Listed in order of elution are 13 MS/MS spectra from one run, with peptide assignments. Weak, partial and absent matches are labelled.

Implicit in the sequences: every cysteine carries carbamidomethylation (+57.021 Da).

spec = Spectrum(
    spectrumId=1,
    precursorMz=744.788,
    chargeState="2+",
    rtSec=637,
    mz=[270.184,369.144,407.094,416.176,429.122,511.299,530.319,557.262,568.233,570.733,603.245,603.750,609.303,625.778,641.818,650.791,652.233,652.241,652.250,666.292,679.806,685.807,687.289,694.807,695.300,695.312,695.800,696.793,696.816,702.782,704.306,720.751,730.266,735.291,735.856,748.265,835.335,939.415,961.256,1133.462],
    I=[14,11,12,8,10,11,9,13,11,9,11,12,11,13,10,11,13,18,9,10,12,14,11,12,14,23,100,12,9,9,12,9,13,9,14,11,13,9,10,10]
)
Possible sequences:
  S(ph)VSCSDEDEKPR	0.40
  SVS(ph)CSDEDEKPR	0.15
  SVSCS(ph)DEDEKPR	0.05
  anything else	0.40
What each peak is, assuming the first: parent-H3PO4^2 = 695.800, y_10-NH3^2 isotope = 603.750, y_4-H2O = 511.299, y_10-NH3^2 = 603.245, y_9^2 = 568.233

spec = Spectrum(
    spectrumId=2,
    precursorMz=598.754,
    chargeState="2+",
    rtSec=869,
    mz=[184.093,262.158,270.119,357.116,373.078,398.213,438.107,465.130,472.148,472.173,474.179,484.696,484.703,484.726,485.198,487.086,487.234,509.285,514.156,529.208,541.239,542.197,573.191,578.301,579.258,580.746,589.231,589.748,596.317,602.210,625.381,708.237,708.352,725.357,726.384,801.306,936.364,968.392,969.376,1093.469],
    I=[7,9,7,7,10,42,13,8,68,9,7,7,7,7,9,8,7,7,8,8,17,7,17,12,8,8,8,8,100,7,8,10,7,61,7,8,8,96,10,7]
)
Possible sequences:
  DLY(ph)EPTHGGK	0.99
Explained intensity: 64%
What each peak is: y_6 = 596.317, y_8 = 968.392, b_3 = 472.148, y_7 = 725.357, y_4 = 398.213, y_9^2 = 541.239, y_6-H2O = 578.301, Y(ph)E internal = 373.078, parent-H2O^2 = 589.748, b_7 = 936.364, y_8^2 = 484.696

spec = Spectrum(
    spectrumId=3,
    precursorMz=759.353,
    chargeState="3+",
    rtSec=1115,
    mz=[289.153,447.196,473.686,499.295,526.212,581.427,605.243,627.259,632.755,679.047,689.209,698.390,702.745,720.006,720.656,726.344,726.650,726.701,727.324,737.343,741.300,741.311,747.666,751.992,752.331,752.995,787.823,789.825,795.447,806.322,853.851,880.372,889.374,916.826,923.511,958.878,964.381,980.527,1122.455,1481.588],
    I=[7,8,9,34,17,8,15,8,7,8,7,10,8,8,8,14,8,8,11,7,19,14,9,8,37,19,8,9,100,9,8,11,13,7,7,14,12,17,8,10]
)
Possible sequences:
  RPSQEQS(ph)ASASSGQPQAPLNR	0.70
  RPS(ph)QEQSASASSGQPQAPLNR	0.25
What each peak is, assuming the first: y_7 = 795.447, y_4 = 499.295, b_14^2 = 741.300, y_9 = 980.527, b_9^2 = 526.212, b_11^2 = 605.243, b_6 = 726.344, b_17^2 = 889.374, b_8 = 964.381, b_17-H2O^2 = 880.372, b_14 = 1481.588, y_6 = 698.390, b_8-H2O^2 = 473.686, b_15^2 = 789.825, b_16^2 = 853.851, parent-H3PO4^3 = 726.701, b_10 = 1122.455, y_8 = 923.511

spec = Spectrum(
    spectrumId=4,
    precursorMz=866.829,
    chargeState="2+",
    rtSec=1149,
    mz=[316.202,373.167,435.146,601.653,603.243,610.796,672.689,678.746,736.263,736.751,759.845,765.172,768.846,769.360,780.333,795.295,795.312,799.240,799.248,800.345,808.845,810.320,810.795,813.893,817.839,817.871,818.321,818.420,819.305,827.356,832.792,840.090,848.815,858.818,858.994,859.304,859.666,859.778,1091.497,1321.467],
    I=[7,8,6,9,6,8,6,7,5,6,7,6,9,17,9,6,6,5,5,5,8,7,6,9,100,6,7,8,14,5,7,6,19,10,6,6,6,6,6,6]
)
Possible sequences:
  GSGDISS(ph)DSIDHS(ph)PAK	0.25
  GSGDIS(ph)SDSIDHS(ph)PAK	0.20
  anything else	0.55
What each peak is, assuming the first: parent-H3PO4^2 = 817.839, y_11-H3PO4^2 = 603.243, b_8 = 799.248

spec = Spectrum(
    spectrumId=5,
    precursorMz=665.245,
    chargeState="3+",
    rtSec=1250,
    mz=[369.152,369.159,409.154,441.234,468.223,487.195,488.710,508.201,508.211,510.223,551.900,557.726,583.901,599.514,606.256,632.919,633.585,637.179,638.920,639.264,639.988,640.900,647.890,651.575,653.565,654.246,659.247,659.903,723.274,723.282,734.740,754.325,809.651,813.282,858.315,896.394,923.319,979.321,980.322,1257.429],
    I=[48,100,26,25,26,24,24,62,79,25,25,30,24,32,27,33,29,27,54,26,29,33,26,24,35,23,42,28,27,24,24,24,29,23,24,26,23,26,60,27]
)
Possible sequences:
  GYDRY(ph)EDYDY(ph)RYR	0.20
  GYDRY(ph)EDYDYRY(ph)R	0.20
  GY(ph)DRYEDYDY(ph)RYR	0.10
  GY(ph)DRYEDYDYRY(ph)R	0.10
  anything else	0.40
What each peak is, assuming the first: y_4^2 = 369.159, y_6^2 = 508.201, parent-H2O^3 = 659.247, b_9 = 1257.429, b_7 = 979.321

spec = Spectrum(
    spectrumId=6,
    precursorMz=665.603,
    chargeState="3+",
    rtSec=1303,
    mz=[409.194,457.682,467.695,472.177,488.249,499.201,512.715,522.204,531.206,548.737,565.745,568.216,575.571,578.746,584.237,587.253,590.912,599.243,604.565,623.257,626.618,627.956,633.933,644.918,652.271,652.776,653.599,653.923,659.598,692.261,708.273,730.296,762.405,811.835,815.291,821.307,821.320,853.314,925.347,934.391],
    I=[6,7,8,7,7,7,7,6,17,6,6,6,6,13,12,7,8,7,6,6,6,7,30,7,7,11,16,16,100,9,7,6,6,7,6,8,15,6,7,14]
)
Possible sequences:
  EAEHLY(ph)HTLESSY(ph)QK	0.80
  EAEHLY(ph)HTLESS(ph)YQK	0.05
  anything else	0.15
What each peak is, assuming the first: parent-H2O^3 = 659.598, b_8^2 = 531.206, y_7 = 934.391, b_9-H2O^2 = 578.746, y_5 = 692.261, y_7^2 = 467.695, y_6 = 821.307, y_10^2 = 708.273, b_10^2 = 652.271, b_8-H2O^2 = 522.204, b_12-H2O^2 = 730.296

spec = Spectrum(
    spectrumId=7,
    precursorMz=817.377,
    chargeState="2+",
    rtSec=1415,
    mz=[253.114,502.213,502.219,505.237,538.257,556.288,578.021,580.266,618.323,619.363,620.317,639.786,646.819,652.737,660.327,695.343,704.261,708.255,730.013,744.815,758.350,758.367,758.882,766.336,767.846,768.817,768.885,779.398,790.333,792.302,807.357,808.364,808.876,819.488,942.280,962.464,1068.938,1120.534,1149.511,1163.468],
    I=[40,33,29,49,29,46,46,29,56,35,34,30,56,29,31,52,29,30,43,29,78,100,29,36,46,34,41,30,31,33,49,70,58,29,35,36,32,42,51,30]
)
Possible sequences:
  VKEES(ph)SYILESNR	0.40
  VKEESSY(ph)ILESNR	0.35
  VKEESS(ph)YILESNR	0.10
What each peak is, assuming the first: parent-H2O^2 = 808.364, parent-NH3^2 = 808.876, y_5 = 618.323, y_4 = 505.237, y_12^2 = 767.846

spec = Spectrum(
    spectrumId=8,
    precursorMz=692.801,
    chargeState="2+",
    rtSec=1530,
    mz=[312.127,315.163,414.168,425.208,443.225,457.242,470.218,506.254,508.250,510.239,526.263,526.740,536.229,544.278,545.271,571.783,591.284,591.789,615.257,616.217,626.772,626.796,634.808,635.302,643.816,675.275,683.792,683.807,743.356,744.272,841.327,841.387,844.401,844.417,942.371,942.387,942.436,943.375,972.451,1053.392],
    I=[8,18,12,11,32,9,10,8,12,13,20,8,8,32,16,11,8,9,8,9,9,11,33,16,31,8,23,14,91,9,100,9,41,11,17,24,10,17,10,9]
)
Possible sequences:
  SGGLQTPECLS(ph)R	0.90
Explained intensity: 62%
What each peak is: y_6 = 841.327, y_6-H3PO4 = 743.356, y_7-H3PO4 = 844.401, b_5 = 443.225, b_6 = 544.278, parent-H3PO4^2 = 643.816, parent-H2O^2 = 683.792, b_6-H2O = 526.263, b_4 = 315.163, y_7 isotope = 943.375, y_7 = 942.371, y_10-H3PO4^2 = 571.783, b_5-H2O = 425.208, y_8-H3PO4 = 972.451, y_8-NH3 = 1053.392, y_5 = 744.272

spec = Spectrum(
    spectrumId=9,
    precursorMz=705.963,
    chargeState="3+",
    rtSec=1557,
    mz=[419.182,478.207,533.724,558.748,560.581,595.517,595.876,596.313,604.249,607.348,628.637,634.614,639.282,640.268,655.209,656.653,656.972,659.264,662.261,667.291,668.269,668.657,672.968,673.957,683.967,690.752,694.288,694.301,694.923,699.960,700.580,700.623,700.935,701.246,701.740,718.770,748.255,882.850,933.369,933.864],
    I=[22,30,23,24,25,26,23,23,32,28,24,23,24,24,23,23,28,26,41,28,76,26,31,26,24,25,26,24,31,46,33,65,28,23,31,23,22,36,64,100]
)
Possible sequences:
  IHTGDRPY(ph)VCPFDGCNK	0.90
Explained intensity: 33%
What each peak is: y_15^2 isotope = 933.864, y_16^3 = 668.269, y_15^2 = 933.369, parent-H2O^3 = 699.960, y_14^2 = 882.850, y_4 = 478.207, b_10^2 = 640.268, y_11^2 = 718.770, y_7^2 = 419.182

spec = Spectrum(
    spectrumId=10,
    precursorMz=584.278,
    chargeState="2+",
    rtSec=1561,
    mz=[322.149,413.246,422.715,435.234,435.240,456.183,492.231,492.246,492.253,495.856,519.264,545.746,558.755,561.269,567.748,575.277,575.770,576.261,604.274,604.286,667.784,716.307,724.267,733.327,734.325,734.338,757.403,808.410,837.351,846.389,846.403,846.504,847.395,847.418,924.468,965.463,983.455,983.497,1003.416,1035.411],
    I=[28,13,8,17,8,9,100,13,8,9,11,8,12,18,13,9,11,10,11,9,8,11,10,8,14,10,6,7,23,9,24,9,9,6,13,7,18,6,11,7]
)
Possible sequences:
  SPHIETY(ph)LK	0.98
Explained intensity: 45%
What each peak is: y_7^2 = 492.231, b_3 = 322.149, y_6 = 846.403, y_7 = 983.455, b_4 = 435.234, parent-NH3^2 = 575.770, b_8-H2O = 1003.416, y_4 = 604.274, parent-H2O^2 = 575.277, y_5 = 733.327, y_7-H2O = 965.463

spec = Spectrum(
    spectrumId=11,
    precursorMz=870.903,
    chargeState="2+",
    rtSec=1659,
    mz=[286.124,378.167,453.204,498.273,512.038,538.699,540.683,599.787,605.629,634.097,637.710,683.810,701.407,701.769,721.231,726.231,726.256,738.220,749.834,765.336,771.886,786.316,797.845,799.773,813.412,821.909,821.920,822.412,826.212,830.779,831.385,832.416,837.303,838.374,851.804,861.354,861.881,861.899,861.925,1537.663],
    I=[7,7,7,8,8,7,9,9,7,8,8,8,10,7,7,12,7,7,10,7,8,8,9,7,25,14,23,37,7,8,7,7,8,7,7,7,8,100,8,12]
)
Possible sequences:
  EISNS(ph)DGTRPVGMLGK	0.45
  EIS(ph)NSDGTRPVGMLGK	0.35
  EISNSDGT(ph)RPVGMLGK	0.10
What each peak is, assuming the first: parent-H2O^2 = 861.899, parent-H3PO4^2 = 821.909, b_14 = 1537.663, b_6 = 726.231, y_14^2 = 749.834, b_15^2 = 797.845, PVGML internal = 498.273, b_8-H3PO4 = 786.316

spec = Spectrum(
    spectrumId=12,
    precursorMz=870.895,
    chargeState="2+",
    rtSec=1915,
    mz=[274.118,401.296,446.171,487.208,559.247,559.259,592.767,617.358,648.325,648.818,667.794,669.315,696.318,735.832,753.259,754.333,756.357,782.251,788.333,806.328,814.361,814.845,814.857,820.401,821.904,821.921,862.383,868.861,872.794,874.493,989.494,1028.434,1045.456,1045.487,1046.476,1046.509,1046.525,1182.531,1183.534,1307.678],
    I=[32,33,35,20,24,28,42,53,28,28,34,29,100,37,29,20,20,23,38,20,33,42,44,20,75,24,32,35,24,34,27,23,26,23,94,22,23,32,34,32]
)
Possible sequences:
  ICGDIHGQY(ph)TDLLR	0.90
Explained intensity: 40%
What each peak is: b_6 = 696.318, parent-H3PO4^2 = 821.904, y_5 = 617.358, y_13^2 isotope = 814.857, b_4 = 446.171, y_9 isotope = 1183.534, y_13^2 = 814.361, y_9 = 1182.531, b_2 = 274.118, parent-NH3^2 = 862.383, b_5 = 559.259, y_8 = 1045.456, y_8-NH3 = 1028.434

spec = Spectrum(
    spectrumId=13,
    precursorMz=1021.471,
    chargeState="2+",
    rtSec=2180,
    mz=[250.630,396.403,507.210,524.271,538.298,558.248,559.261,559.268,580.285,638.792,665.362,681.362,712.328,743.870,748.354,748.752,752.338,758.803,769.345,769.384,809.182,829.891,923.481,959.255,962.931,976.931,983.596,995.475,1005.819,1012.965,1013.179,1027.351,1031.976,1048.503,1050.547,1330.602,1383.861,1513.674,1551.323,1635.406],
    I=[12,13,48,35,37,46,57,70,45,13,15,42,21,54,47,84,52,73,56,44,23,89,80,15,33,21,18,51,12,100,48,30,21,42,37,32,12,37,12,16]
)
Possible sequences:
  EGAGAATGPGPQPGLY(ph)SYIR	0.85
  anything else	0.15
Explained intensity: 21%
What each peak is: parent-NH3^2 = 1012.965, b_10 = 769.345, b_7 = 558.248, y_8 = 1048.503, y_4 = 538.298, y_11 = 1330.602, b_9 = 712.328

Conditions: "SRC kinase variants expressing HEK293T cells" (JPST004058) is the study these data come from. Sample from Homo sapiens. Proteins were proteolysed with trypsin.